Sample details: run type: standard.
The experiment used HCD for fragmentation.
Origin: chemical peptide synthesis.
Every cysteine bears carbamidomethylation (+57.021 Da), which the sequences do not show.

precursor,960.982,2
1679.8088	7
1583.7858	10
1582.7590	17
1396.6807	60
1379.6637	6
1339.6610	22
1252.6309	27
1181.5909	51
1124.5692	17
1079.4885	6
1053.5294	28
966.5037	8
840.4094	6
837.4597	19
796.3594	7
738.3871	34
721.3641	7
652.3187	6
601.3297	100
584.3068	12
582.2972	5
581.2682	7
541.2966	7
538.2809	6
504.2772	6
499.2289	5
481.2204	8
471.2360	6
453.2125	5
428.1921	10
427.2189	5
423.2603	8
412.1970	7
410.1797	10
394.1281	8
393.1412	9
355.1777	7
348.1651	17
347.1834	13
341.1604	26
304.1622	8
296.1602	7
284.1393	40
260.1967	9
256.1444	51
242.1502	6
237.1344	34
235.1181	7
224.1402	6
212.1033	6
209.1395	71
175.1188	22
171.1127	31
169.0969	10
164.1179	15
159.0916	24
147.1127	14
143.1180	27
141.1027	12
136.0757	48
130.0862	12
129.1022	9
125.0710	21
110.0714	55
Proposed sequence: AVAPWGSAGASEVHPSLER 99%
Observed mass: 1919.949 Da | Order not shown by the fragments: A1-V2, S16-L17
Annotation:
- y1 +R, 175.12
- y2 +E, 304.16
- y4 +SL, 504.28
- y5 +P, 601.33
- y6 +H, 738.39
- y7 +V, 837.46
- y8 +E, 966.50
- y9 +S, 1053.53
- y10 +A, 1124.57
- y11 +G, 1181.59
- y12 +A, 1252.63
- y13 +S, 1339.66
- y14 +G, 1396.68
- y15 +W, 1582.76
- y16 +P, 1679.81
- y16 2+, 840.41
- b2 +AV, 171.11
- b3 +A, 242.15
- b6 +PWG, 582.30
- y5-NH3, 584.31
- y6-NH3, 721.36
- y14-NH3, 1379.66
- b3-H2O, 224.14
- a2, 143.12
- int AP-CO, 141.10
- int AP, 169.10
- int VH-CO, 209.14
- int HP, 235.12
- int VH, 237.13
- int PW-CO, 256.14
- int PW, 284.14
- int PWG, 341.16
- int APW, 355.18
- int APWG, 412.20
- int PSLE, 427.22
- int PWGS, 428.19
- int SEVH, 453.21
- int PWGSA, 499.23
- immonium H, 110.07
- immonium W, 159.09